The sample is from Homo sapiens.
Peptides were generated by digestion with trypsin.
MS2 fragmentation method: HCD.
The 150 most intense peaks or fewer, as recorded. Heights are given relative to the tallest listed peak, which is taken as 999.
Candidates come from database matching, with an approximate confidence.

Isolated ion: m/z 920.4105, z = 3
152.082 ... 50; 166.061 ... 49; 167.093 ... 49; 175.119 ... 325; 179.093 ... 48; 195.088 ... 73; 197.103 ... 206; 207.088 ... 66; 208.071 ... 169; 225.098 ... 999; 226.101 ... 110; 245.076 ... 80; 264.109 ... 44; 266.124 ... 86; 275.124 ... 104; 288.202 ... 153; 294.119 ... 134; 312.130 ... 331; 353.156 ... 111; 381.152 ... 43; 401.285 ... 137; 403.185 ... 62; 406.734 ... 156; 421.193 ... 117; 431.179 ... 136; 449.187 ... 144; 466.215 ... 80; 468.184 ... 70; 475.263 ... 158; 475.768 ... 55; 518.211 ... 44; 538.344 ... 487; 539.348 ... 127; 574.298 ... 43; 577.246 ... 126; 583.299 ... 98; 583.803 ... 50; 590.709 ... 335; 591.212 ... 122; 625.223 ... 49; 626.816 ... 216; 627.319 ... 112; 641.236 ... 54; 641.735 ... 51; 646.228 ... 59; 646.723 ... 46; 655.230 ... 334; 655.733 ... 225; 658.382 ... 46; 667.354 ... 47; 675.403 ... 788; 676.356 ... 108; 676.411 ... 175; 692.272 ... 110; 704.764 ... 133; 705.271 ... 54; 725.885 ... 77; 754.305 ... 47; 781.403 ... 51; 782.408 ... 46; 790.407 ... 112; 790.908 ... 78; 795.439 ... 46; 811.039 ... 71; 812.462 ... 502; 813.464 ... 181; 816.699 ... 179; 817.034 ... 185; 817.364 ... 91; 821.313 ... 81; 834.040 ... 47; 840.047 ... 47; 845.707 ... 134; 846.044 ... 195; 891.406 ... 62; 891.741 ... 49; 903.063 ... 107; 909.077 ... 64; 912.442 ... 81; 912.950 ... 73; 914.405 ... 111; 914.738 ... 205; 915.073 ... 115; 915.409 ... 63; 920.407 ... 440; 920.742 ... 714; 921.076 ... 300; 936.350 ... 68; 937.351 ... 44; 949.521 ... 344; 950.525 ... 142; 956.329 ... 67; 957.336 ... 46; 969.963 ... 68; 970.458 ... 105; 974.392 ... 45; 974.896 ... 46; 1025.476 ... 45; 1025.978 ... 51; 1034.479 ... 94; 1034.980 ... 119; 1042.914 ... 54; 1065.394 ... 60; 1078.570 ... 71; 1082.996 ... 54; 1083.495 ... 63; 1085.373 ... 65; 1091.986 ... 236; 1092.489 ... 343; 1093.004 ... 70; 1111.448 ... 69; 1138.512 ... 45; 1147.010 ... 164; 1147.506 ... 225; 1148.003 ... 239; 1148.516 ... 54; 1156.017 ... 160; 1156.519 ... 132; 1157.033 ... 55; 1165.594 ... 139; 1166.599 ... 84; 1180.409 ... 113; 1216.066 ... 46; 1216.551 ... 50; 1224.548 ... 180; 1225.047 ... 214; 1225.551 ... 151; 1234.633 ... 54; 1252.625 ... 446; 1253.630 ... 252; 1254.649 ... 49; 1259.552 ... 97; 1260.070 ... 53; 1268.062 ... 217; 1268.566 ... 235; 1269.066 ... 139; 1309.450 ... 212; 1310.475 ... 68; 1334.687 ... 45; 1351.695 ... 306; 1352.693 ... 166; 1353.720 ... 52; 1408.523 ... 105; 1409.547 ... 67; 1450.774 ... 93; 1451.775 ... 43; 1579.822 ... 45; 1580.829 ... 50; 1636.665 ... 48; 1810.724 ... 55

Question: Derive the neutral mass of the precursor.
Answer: M = (m/z − 1.00728) × 3 = 2758.210 Da.

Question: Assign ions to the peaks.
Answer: 175.119 = y(1), 197.103 = a(2), 207.088 = b(2)-H2O, 225.098 = b(2), 226.101 = b(2) M+1, 245.076 = int. DE, 266.124 = int. HQ, 275.124 = int. HH, 288.202 = y(2), 294.119 = b(3)-H2O, 312.130 = b(3), 353.156 = int. SHQ, 381.152 = int. HQD, 401.285 = y(3), 403.185 = int. VSSE, 406.734 = y(6)++, 421.193 = a(4), 431.179 = b(4)-H2O, 449.187 = b(4), 468.184 = int. SHQD, 475.263 = y(7)++, 475.768 = y(7)++ M+1, 538.344 = y(4), 539.348 = y(4) M+1, 574.298 = y(9)-H2O++, 577.246 = b(5), 583.299 = y(9)++, 583.803 = y(9)++ M+1, 590.709 = b(10)++, 591.212 = b(10)++ M+1, 626.816 = y(10)++, 627.319 = y(10)++ M+1, 646.228 = b(11)-H2O++, 655.230 = b(11)++, 655.733 = b(11)++ M+1, 658.382 = y(5)-NH3, 675.403 = y(5), 676.356 = y(11)++, 676.411 = y(5) M+1, 692.272 = b(6), 704.764 = b(12)++, 705.271 = b(12)++ M+1, 725.885 = y(12)++, 754.305 = b(13)++, 781.403 = y(13)-H2O++, 790.407 = y(13)++, 790.908 = y(13)++ M+1, 795.439 = y(6)-NH3, 812.462 = y(6), 813.464 = y(6) M+1, 816.699 = y(20)+++, 817.034 = y(20)+++ M+1, 817.364 = y(20)+++ M+2, 821.313 = b(7), 845.707 = y(21)+++, 846.044 = y(21)+++ M+1, 912.442 = y(15)++, 912.950 = y(15)++ M+1, 914.405 = precursor-H2O+++, 914.738 = precursor-NH3+++, 915.073 = precursor-NH3+++ M+1, 915.409 = precursor-NH3+++ M+2, 920.407 = precursor+++, 920.742 = precursor+++ M+1, 921.076 = precursor+++ M+2, 936.350 = b(8), 937.351 = b(8) M+1, 949.521 = y(7), 950.525 = y(7) M+1, 969.963 = y(16)++, 970.458 = y(16)++ M+1, 1025.476 = y(17)-H2O++, 1025.978 = y(17)-H2O++ M+1, 1034.479 = y(17)++, 1034.980 = y(17)++ M+1, 1042.914 = b(18)++, 1065.394 = b(9), 1078.570 = y(8), 1091.986 = y(18)++, 1092.489 = y(18)++ M+1, 1111.448 = b(19)++, 1147.010 = y(19)-H2O++, 1147.506 = y(19)-H2O++ M+1, 1148.003 = y(19)-H2O++ M+2, 1156.017 = y(19)++, 1156.519 = y(19)++ M+1, 1165.594 = y(9), 1166.599 = y(9) M+1, 1180.409 = b(10), 1224.548 = y(20)++, 1225.047 = y(20)++ M+1, 1225.551 = y(20)++ M+2, 1252.625 = y(10), 1253.630 = y(10) M+1, 1259.552 = y(21)-NH3++, 1268.062 = y(21)++, 1268.566 = y(21)++ M+1, 1269.066 = y(21)++ M+2, 1309.450 = b(11), 1351.695 = y(11), 1352.693 = y(11) M+1, 1408.523 = b(12), 1450.774 = y(12), 1451.775 = y(12) M+1

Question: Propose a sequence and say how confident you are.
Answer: SHSHQDEDEDEVVSSEHHHHILR
Est. probability: 99%